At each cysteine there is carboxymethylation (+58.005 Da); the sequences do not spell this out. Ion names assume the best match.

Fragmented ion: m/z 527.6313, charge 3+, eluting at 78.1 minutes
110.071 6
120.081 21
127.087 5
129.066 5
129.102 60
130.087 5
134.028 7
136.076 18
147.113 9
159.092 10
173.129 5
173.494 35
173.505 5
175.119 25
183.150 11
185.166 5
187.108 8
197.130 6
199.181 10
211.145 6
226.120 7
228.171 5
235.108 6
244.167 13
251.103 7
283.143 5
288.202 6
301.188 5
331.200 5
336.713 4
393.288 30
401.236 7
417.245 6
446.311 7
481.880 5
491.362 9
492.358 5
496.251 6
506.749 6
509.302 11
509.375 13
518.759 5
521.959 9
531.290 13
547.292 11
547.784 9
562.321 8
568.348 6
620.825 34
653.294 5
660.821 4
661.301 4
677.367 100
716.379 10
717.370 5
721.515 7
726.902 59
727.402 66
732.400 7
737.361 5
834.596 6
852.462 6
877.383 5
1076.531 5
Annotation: [(175.119, "y1 +R"), (336.713, "y5 2+"), (401.236, "y6 2+ +E"), (547.292, "y8 2+ +YE"), (620.825, "y9 2+ +F"), (677.367, "y10 2+ +L"), (726.902, "y11 2+ +V"), (228.171, "b2 +KV"), (1076.531, "y8-NH3"), (211.145, "b2-NH3"), (521.959, "precursor-NH3 3+"), (120.081, "immonium F"), (136.076, "immonium Y"), (727.402, "y11 2+ 13C")]
Sequence: KVLFYEEELVRR (0.99)
Calculated monoisotopic mass: 1579.8722 Da
Mass error: -0.1 ppm
Bond coverage: 7 of 11
Protein match: Serine/threonine-protein kinase MRCK beta (CDC42BPB, Q9Y5S2)
Residues: 693-704
Species: Homo sapiens
Measured neutral mass: 1579.872 Da
Order taken from the database: Y5-E6, E8-R11

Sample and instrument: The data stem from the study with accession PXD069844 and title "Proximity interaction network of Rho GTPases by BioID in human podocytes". The sample was obtained from Homo sapiens. The enzyme used for digestion was trypsin. Instrument for these spectra: Orbitrap Fusion.